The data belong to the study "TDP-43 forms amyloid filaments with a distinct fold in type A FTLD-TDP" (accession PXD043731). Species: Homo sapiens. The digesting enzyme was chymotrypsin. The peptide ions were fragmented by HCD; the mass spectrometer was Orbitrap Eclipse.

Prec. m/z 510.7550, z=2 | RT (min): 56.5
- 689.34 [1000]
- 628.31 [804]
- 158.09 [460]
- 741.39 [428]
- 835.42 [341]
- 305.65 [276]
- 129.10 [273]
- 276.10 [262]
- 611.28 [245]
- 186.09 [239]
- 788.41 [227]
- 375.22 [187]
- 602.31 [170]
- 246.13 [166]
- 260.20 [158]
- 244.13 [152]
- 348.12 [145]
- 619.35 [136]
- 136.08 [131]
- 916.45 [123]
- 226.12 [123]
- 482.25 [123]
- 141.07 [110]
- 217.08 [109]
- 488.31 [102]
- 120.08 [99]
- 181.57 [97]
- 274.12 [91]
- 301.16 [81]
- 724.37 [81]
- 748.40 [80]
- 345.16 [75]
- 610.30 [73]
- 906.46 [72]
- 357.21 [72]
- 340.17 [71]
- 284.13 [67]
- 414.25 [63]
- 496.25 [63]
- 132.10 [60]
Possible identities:
1) NASEMIDKL - 99%
Calculated monoisotopic mass: 1019.4957 Da
Precursor mass error: -0.3 ppm
Share of listed intensity explained: 27%
Cleavages seen: 8 of 8
Protein: ATP synthase F(1) complex subunit gamma, mitochondrial (ATP5F1C, P36542)
Protein positions: 263-271
Neutral mass: 1019.495 Da
Peptide ends: one end was not made by the enzyme
Stretches of unproven order: none
Annotated peaks:
132.10  y1
260.20  y2
375.22  y3
488.31  y4
619.35  y5
748.40  y6
835.42  y7
906.46  y8
186.09  b2
357.21  y3-H2O
158.09  a2
348.12  int(SEM)